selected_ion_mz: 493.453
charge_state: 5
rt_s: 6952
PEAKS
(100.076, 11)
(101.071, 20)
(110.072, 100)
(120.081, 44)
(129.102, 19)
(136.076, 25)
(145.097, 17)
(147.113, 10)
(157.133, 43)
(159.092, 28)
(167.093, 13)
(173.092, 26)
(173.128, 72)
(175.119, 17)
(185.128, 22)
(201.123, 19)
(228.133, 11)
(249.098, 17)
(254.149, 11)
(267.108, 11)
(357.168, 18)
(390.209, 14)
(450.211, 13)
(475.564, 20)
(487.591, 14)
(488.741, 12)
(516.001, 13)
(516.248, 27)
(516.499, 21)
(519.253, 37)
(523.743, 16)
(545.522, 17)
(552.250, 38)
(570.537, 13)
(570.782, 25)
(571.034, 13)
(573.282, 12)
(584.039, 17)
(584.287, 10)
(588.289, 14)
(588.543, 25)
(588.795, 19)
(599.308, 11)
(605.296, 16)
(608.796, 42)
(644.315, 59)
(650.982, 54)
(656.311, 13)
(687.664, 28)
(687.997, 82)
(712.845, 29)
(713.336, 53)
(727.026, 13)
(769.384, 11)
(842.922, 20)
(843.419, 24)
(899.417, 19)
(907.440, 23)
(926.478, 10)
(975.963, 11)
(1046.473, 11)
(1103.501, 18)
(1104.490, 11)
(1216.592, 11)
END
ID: IATVQHEFLHALGFWH(cam)EQSR [90%]
Modifications: carbamidomethylation on H16; Formula: C113H163N33O30; Explained intensity: 67%; Cleavages seen: 15 of 19; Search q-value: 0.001; Neutral mass: 2462.229 Da; Order taken from the database: I1-A2, T3-Q5, Q18-S19
What each peak is: [(101.071, "immonium Q"), (110.072, "immonium H"), (120.081, "immonium F"), (145.097, "AT-CO internal"), (157.133, "a2"), (159.092, "immonium W"), (173.092, "AT internal"), (173.128, "TV-CO internal"), (175.119, "y1"), (185.128, "b2"), (201.123, "TV internal"), (228.133, "VQ internal"), (249.098, "HE-H2O internal"), (267.108, "HE internal"), (357.168, "y5²⁺"), (390.209, "y3"), (450.211, "y6²⁺"), (475.564, "y11³⁺"), (519.253, "y4"), (523.743, "y7²⁺"), (552.250, "y8²⁺"), (605.296, "y14³⁺"), (608.796, "y9²⁺"), (644.315, "y10²⁺"), (650.982, "y15³⁺"), (712.845, "y11²⁺"), (713.336, "y5"), (769.384, "y12²⁺"), (842.922, "y13²⁺"), (843.419, "y13²⁺ M+1"), (899.417, "y6"), (907.440, "y14²⁺"), (926.478, "b8"), (975.963, "y15²⁺"), (1046.473, "y7"), (1103.501, "y8"), (1216.592, "y9")]

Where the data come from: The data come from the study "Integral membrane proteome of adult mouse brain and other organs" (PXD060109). Taxonomy: Mus musculus. Sample conditions: genotype: wild type; material: intestine; extract: integral membrane fraction (carbonate-extracted); time: adult. The proteins underwent trypsin digestion.